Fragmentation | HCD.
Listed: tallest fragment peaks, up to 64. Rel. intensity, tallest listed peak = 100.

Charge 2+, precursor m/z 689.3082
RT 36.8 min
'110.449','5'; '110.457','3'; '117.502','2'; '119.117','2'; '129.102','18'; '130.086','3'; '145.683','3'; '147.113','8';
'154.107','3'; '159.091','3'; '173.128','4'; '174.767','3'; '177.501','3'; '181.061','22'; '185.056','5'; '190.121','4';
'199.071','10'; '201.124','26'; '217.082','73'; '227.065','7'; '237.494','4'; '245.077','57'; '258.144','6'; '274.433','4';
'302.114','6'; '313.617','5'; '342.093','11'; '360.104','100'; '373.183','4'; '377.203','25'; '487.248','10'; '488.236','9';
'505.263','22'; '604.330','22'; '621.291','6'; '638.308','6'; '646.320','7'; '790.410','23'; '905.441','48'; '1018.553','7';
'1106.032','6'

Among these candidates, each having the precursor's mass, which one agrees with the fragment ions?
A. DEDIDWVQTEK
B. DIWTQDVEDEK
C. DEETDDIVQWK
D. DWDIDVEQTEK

Select A (DEDIDWVQTEK).

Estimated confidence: good, 90%
Assigned peaks: 129.102: y1-H2O, 130.086: y1-NH3, 147.113: y1, 159.091: imm. W, 217.082: a2, 227.065: b2-H2O, 245.077: b2, 258.144: y2-H2O, 302.114: int(DW), 342.093: b3-H2O, 360.104: b3, 377.203: y3, 487.248: y4-H2O, 488.236: y4-NH3, 505.263: y4, 604.330: y5, 790.410: y6, 905.441: y7